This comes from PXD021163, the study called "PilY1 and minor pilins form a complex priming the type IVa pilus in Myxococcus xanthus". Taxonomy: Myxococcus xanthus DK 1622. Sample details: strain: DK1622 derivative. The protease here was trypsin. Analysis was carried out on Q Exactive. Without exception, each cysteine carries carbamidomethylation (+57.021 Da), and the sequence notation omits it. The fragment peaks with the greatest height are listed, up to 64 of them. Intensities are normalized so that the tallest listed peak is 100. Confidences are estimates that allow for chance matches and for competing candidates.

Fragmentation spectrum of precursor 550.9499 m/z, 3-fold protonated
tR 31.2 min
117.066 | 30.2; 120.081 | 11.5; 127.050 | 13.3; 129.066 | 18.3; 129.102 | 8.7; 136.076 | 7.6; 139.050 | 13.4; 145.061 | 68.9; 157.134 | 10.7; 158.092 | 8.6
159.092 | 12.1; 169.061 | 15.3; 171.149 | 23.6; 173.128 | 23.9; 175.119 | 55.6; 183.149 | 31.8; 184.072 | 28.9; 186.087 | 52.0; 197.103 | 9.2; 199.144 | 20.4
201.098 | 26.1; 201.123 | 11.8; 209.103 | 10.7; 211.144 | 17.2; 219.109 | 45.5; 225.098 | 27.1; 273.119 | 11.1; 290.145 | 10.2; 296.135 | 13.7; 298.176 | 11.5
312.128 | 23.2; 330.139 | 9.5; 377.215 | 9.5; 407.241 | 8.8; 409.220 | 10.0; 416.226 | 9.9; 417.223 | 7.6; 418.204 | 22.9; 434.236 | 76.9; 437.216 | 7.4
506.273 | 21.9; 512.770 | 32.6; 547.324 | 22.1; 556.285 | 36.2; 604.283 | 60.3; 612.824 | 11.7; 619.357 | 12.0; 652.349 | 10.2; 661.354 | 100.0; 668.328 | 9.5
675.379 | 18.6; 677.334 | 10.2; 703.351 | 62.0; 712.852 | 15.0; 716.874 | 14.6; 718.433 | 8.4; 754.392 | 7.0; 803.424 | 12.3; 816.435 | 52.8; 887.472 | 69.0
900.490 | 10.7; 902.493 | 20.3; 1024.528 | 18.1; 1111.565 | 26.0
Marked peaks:
175.119 → y_1
290.145 → y_2
418.204 → y_3
604.283 → y_4
703.351 → y_5
816.435 → y_6
887.472 → y_7
1024.528 → y_8
512.770 → y_8 2+
1111.565 → y_9
556.285 → y_9 2+
612.824 → y_10 2+
661.354 → y_11 2+
145.061 → b_2
330.139 → b_4
158.092 → y_1-NH3
273.119 → y_2-NH3
652.349 → y_11-H2O 2+
716.874 → y_12-NH3 2+
127.050 → b_2-H2O
184.072 → b_3-H2O
312.128 → b_4-H2O
117.066 → a_2
173.128 → internal LS-CO
183.149 → internal PL-CO
186.087 → internal GQ
197.103 → internal SH-CO
201.123 → internal LS
209.103 → internal HA
211.144 → internal PL
225.098 → internal SH
296.135 → internal SHA
298.176 → internal PLS
409.220 → internal LSHA
506.273 → internal PLSHA
619.357 → internal PLSHAI
159.092 → imm W
Possible peptides:
  GSGQPLSHAIVWQDR | 0.99
Molecular formula: C72H111N23O22
Calculated mass: 1649.8274 Da
Mass error: +0.3 ppm
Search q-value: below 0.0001
Source protein: Glycerol kinase (glpK, Q1CXI5)
Protein positions: 93-107
Species: Myxococcus xanthus
Stretches of unproven order: G1-S2, G3-Q4